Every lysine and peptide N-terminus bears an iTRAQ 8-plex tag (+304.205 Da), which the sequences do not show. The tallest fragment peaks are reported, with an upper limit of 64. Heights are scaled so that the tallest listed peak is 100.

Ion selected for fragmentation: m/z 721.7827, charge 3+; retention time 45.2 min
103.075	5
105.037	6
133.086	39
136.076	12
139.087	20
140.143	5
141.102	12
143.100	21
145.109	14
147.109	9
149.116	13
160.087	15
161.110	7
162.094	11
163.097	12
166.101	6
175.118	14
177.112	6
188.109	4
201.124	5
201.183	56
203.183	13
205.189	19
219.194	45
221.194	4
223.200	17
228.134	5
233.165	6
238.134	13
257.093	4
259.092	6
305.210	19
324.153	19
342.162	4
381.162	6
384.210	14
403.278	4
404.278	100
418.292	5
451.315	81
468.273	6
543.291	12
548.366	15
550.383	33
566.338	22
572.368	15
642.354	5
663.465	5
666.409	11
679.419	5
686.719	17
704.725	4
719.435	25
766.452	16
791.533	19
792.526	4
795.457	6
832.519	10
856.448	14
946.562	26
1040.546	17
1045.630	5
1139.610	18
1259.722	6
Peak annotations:
451.315: y1
550.383: y2
663.465: y3
666.409: y10++
404.278: b1
572.368: b3
719.435: b4
832.519: b5
946.562: b6
1045.630: b7
1259.722: b9
543.291: PAFLN internal
642.354: PAFLNV internal
305.210: tag ion
ID: VPAFLNVVDIAGLVK
P(correct): 0.99
Also possible: n/a
Mods: only the fixed ones
Formula: C88[13C]14H171N23[15N]2O25
Bonds covered: 10 of 14
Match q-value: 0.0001

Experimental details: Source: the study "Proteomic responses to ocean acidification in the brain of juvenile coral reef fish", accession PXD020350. Biological source: Acanthochromis polyacanthus. The sample: material: whole brain; time: juvenile, 5 weeks old; extract: protein, tryptic peptides, SCX fractionated; mixed channels: control and elevated CO2 (short-term, long-term, inter-generational) for sensitive and tolerant parental phenotypes. The enzyme used for digestion was trypsin. MS/MS acquired on Q Exactive HF.